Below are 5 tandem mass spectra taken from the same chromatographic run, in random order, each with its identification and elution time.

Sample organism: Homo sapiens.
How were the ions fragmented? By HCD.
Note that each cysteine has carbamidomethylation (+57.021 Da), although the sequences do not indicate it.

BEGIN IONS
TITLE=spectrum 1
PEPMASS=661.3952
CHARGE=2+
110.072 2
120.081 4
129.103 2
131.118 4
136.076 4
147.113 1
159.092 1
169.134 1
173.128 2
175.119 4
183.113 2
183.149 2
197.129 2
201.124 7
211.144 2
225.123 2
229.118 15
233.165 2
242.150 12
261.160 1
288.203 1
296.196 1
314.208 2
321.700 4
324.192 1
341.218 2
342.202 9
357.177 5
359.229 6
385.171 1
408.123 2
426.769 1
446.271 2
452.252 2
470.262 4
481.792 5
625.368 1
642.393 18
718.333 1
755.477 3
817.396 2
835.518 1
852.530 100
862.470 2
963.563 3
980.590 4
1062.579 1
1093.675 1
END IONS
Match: LDLQPLPVSALR
Certainty: very high, 99%
Peak assignments:
PV-CO internal: 169.13
y1: 175.12
PL-CO internal: 183.15
PV internal: 197.13
a2: 201.12
PL internal: 211.14
b2: 229.12
LQ internal: 242.15
y2: 288.20
a3: 314.21
y6^2: 321.70
b3-H2O: 324.19
b3: 342.20
DLQ internal: 357.18
y8^2: 426.77
y4: 446.27
b4-H2O: 452.25
b4: 470.26
y9-H2O^2: 481.79
y6-NH3: 625.37
y6: 642.39
y7: 755.48
y8: 852.53
y9: 980.59
y10: 1093.68
RT (min): 51.7

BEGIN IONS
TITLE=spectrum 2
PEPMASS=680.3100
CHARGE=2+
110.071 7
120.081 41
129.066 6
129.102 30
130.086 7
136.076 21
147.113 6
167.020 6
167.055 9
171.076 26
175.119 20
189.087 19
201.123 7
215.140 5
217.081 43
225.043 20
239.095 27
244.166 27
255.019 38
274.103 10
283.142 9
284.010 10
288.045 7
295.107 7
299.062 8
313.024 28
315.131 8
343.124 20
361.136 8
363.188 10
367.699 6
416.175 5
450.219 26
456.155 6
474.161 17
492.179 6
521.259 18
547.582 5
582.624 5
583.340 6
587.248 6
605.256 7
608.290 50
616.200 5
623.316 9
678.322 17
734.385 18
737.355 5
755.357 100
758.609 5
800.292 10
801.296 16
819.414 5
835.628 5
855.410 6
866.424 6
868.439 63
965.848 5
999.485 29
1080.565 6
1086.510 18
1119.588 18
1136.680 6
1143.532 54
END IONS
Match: TDGSMLFSASTDK
Certainty: very high, 99%
Peak assignments:
F immonium: 120.08
y1-H2O: 129.10
y1-NH3: 130.09
y1: 147.11
a2: 189.09
b2: 217.08
b3: 274.10
b4-H2O: 343.12
b4: 361.14
y3: 363.19
y4: 450.22
b5-H2O: 474.16
b5: 492.18
y5: 521.26
b6-H2O: 587.25
b6: 605.26
y6: 608.29
y7-H2O: 737.36
y7: 755.36
y8: 868.44
y9: 999.49
y10: 1086.51
y11: 1143.53
RT (min): 40.2

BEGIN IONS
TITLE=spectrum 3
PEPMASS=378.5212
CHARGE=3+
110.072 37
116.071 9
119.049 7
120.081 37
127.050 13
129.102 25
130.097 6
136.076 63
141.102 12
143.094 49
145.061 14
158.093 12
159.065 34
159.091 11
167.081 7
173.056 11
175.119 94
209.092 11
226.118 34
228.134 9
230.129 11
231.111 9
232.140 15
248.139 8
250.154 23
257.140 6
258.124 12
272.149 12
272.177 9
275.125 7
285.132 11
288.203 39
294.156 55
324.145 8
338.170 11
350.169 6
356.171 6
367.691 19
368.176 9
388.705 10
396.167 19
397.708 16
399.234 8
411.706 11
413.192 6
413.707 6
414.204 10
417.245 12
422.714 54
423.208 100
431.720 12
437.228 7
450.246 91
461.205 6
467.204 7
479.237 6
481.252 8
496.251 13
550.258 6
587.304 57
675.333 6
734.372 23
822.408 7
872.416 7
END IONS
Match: DGVQFHAFGR
Certainty: very high, 99%
Peak assignments:
H immonium: 110.07
F immonium: 120.08
a2: 145.06
y1-NH3: 158.09
b2: 173.06
y1: 175.12
VQ internal: 228.13
y2: 232.14
FH-CO internal: 257.14
FH internal: 285.13
y5^2: 294.16
FHA internal: 356.17
y6^2: 367.69
QFH internal: 413.19
y7-NH3^2: 423.21
y7^2: 431.72
y4: 450.25
y8^2: 481.25
y5: 587.30
y6: 734.37
RT (min): 39.0

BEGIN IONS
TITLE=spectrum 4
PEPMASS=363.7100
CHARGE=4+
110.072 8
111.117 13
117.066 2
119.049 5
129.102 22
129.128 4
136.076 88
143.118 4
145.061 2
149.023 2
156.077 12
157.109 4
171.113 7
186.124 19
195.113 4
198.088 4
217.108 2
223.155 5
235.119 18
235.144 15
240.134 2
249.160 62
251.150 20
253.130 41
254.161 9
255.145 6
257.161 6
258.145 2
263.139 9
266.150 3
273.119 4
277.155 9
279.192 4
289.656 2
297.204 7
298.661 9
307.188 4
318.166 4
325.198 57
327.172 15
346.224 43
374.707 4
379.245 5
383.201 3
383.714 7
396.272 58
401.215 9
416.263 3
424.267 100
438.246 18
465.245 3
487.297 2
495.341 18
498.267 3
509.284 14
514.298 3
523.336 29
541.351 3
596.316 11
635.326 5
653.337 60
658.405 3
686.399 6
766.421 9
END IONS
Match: RPAVVYIGSAGKPH
Certainty: very high, 99%
Peak assignments:
H immonium: 110.07
GS-CO internal: 117.07
Y immonium: 136.08
AV-CO internal: 143.12
GS internal: 145.06
y1: 156.08
AV internal: 171.11
GK internal: 186.12
y2-H2O: 235.12
VY-CO internal: 235.14
IGS-H2O internal: 240.13
YI-CO internal: 249.16
y2: 253.13
b2: 254.16
y5^2: 255.15
AGK internal: 257.16
IGS internal: 258.15
VY internal: 263.14
GSAG internal: 273.12
YI internal: 277.16
y6-H2O^2: 289.66
a3: 297.20
y6^2: 298.66
b3-H2O: 307.19
y7-H2O^2: 318.17
b3: 325.20
y7^2: 327.17
y8-H2O^2: 374.71
y8^2: 383.71
a4: 396.27
b4: 424.27
y4: 438.25
y9^2: 465.25
a5: 495.34
y5: 509.28
b5: 523.34
y6: 596.32
y7-H2O: 635.33
y7: 653.34
a6: 658.41
b6: 686.40
y8: 766.42
RT (min): 30.7

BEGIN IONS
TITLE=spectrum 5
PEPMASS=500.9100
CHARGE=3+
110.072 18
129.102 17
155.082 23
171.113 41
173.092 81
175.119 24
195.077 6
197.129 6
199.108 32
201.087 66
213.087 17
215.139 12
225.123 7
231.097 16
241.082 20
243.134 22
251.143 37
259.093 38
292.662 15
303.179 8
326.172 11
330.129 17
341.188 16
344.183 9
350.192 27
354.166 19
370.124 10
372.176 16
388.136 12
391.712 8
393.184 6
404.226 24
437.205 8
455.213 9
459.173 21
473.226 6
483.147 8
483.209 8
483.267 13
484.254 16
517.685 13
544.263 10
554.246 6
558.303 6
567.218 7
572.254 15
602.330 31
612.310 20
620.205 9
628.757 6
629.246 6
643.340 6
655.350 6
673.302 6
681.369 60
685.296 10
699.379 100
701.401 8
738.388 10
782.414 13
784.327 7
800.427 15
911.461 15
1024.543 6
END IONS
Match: AEEELETPTPTQR
Certainty: very high, 99%
Peak assignments:
TP-CO internal: 171.11
a2: 173.09
y1: 175.12
TP internal: 199.11
b2: 201.09
ET-H2O internal: 213.09
EL-CO internal: 215.14
EL-H2O internal: 225.12
ET internal: 231.10
EE-H2O internal: 241.08
EL internal: 243.13
y4^2: 251.14
EE internal: 259.09
y5-H2O^2: 292.66
y2: 303.18
LET-H2O internal: 326.17
b3: 330.13
y6-H2O^2: 341.19
LET internal: 344.18
y6^2: 350.19
EEL-H2O internal: 354.17
EEE-H2O internal: 370.12
EEL internal: 372.18
EEE internal: 388.14
y7-H2O^2: 391.71
y3: 404.23
b4: 459.17
ELET internal: 473.23
y4-H2O: 483.27
y4-NH3: 484.25
a5: 544.26
b5-H2O: 554.25
b5: 572.25
y5: 602.33
y6-H2O: 681.37
y6: 699.38
y7-H2O: 782.41
y7: 800.43
y8-H2O: 911.46
y9-H2O: 1024.54
RT (min): 31.6